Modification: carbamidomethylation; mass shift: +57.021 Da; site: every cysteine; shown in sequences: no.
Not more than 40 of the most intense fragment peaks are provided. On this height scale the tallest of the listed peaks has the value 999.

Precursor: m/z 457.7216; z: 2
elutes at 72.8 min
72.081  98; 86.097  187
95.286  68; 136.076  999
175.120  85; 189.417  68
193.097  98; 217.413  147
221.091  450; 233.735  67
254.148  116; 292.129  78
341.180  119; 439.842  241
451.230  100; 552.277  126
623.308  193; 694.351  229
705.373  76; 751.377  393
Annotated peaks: Imm-Y (136.076), y1 (175.120), a2 (193.097), b2 (221.091), b3 (292.129), y3 (451.230), y4 (552.277), y5 (623.308), y6 (694.351), y7 (751.377)
Candidate peptides: {"YGAATFT(fo)R": "80%", "YGAAT(fo)FTR": "5%"}

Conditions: Organism of origin: Homo sapiens. Conditions of this sample: material: wound fluid; clinical group: fingertip amputation wound; treatment: silicone finger cap. The digesting enzyme was trypsin. Spectra from Q Exactive HF.